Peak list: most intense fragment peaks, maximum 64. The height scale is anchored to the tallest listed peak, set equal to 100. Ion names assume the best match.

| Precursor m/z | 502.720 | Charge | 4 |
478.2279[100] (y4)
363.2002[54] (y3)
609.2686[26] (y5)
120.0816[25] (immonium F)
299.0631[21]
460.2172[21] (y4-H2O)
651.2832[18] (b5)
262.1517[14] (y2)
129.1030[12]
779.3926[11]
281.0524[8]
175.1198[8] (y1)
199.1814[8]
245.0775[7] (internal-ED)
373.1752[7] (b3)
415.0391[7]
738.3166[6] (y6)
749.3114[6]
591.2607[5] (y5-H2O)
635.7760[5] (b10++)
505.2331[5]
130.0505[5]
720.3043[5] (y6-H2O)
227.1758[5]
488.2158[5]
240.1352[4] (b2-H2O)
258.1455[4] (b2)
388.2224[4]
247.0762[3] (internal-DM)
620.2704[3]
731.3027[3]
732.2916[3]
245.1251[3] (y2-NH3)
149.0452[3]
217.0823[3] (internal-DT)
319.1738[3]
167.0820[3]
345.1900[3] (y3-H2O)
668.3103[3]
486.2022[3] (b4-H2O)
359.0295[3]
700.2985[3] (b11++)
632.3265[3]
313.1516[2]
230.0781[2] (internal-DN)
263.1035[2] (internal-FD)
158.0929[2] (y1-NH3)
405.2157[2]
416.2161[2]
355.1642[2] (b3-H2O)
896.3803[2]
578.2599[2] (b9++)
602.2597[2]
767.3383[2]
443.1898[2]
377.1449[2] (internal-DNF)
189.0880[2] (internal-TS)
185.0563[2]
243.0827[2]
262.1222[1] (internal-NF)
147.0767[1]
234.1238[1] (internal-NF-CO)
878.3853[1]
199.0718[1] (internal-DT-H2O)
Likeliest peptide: KEDMFKDNFDEMDTSR
Est. probability: 99%
PTMs: none; Elemental formula: C83H126N22O32S2; Calculated mass: 2006.8350 Da; Intensity explained: 71%; Precursor neutral mass: 2006.851 Da; Residues the ladder does not order: K1-E2, M4-F5, K6-F9

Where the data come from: organism=Homo sapiens. Cleaved with trypsin. The data were collected using HCD fragmentation.